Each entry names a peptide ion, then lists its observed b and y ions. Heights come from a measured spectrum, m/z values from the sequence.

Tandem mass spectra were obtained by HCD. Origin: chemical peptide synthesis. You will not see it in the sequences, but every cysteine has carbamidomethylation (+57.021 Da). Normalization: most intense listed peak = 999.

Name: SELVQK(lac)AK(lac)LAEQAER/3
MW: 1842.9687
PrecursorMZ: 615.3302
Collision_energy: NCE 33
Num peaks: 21
175.119 259 y1
217.082 517 b2
252.132 13 y4²⁺
304.162 68 y2
330.166 316 b3
375.199 140 y3
429.234 116 b4
503.257 275 y4
508.772 31 y8²⁺
514.785 20 b8²⁺
557.293 42 b5
632.300 529 y5
644.349 13 y10²⁺
703.337 999 y6
757.409 112 b6
816.421 728 y7
828.446 176 b7
1016.537 263 y8
1028.562 72 b8
1087.574 206 y9
1287.690 64 y10

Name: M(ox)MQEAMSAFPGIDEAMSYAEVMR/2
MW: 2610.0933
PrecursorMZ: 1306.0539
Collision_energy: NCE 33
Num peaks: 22
175.119 139 y1
279.083 110 b2
306.159 40 y2
405.228 100 y3
407.142 191 b3
534.270 53 y4
536.184 152 b4
605.308 51 y5
607.221 123 b5
738.262 40 b6
768.371 39 y6
855.403 67 y7
896.331 36 b8
986.443 56 y8
1057.480 126 y9
1186.523 284 y10
1301.550 160 y11
1471.656 91 y13
1568.708 999 y14
1715.777 230 y15
1786.814 106 y16
1873.846 140 y17

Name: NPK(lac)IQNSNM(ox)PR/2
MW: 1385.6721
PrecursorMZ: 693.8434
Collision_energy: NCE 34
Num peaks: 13
175.119 130 y1
212.103 71 b2
272.172 239 y2
412.219 837 b3
419.207 81 y3
525.303 148 b4
533.250 104 y4
620.282 117 y5
636.822 406 y10²⁺
734.325 352 y6
862.384 999 y7
975.468 908 y8
1175.584 190 y9

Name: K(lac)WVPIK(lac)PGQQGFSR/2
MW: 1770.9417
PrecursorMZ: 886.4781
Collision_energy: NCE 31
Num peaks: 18
175.119 257 y1
262.151 272 y2
387.203 658 b2
409.219 16 y3
438.720 24 y8²⁺
466.241 14 y4
486.271 334 b3
538.778 27 y9²⁺
594.299 23 y5
643.846 80 y11²⁺
693.380 57 y12²⁺
696.408 6 b5
876.432 506 y8
896.524 20 b6
1076.548 103 y9
1189.632 47 y10
1286.685 999 y11
1385.754 92 y12

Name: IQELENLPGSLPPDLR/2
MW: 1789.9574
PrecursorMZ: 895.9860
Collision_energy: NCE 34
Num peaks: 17
175.119 186 y1
242.150 260 b2
288.203 528 y2
371.193 216 b3
500.283 36 y4
597.336 371 y5
613.319 25 b5
710.420 35 y6
727.362 49 b6
840.446 87 b7
854.473 61 y8
951.526 999 y9
1064.610 83 y10
1178.653 138 y11
1307.695 122 y12
1420.779 59 y13
1549.822 68 y14

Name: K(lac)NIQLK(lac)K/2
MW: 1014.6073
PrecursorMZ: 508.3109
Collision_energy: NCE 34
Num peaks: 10
147.113 581 y1
315.166 984 b2
347.229 999 y2
428.250 399 b3
460.313 625 y3
556.309 159 b4
588.372 407 y4
669.393 159 b5
701.456 830 y5
815.499 752 y6

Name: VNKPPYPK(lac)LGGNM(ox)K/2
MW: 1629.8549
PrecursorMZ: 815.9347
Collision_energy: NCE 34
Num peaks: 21
147.113 127 y1
214.119 231 b2
294.148 76 y2
342.214 89 b3
408.191 34 y3
439.266 197 b4
465.213 49 y4
466.747 83 y8²⁺
522.234 163 y5
596.805 92 y10²⁺
635.318 130 y6
645.332 965 y11²⁺
699.382 63 b6
709.379 87 y12²⁺
835.434 51 y7
932.487 611 y8
1095.550 115 y9
1192.603 377 y10
1289.656 999 y11
1337.721 26 b12
1417.751 33 y12

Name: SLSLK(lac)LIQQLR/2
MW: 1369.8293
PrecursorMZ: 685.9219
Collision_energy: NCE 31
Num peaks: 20
175.119 363 y1
201.123 428 b2
288.155 331 b3
288.203 119 y2
401.239 280 b4
416.262 209 y3
478.295 16 b8²⁺
485.806 63 y7²⁺
542.348 84 y8²⁺
544.320 546 y4
601.356 57 b5
657.404 699 y5
714.440 32 b6
770.488 999 y6
827.524 6 b7
970.604 947 y7
1083.688 171 y8
1170.720 418 y9
1196.725 2 b10
1283.805 5 y10

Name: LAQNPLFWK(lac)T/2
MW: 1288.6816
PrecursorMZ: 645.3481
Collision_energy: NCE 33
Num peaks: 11
120.066 243 y1
185.128 198 b2
313.187 212 b3
320.182 999 y2
427.230 202 b4
506.261 264 y3
524.283 139 b5
637.367 125 b6
784.435 175 b7
863.466 106 y6
970.515 206 b8

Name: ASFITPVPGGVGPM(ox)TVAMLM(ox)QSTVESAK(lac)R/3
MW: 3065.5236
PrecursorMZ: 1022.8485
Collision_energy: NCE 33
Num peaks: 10
175.119 999 y1
306.145 230 b3
520.277 158 b5
533.304 372 y4
662.347 453 y5
862.463 172 y7
949.495 320 y8
1224.589 222 y10
1225.608 178 y23²⁺
1468.713 163 y12

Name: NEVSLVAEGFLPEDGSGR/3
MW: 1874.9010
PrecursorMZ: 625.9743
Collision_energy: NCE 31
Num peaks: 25
175.119 999 y1
232.140 24 y2
244.093 139 b2
343.161 93 b3
359.162 376 y7²⁺
376.194 219 y4
415.704 78 y8²⁺
489.238 27 y9²⁺
491.221 179 y5
543.277 74 b5
617.789 3 y12²⁺
620.263 130 y6
642.346 95 b6
667.323 3 y13²⁺
713.383 31 b7
717.316 684 y7
816.915 9 y16²⁺
830.400 49 y8
842.425 3 b8
881.436 17 y17²⁺
899.447 26 b9
977.469 24 y9
1034.490 23 y10
1046.515 37 b10
1163.533 4 y11

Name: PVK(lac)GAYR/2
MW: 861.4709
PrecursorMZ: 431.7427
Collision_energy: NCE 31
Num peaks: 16
175.119 111 y1
197.128 291 b2
227.637 1 b4²⁺
263.155 1 b5²⁺
333.682 80 y5²⁺
338.182 30 y2
344.687 1 b6²⁺
383.216 94 y6²⁺
397.245 151 b3
409.219 40 y3
454.266 11 b4
466.241 524 y4
525.303 24 b5
666.357 999 y5
688.366 7 b6
765.425 452 y6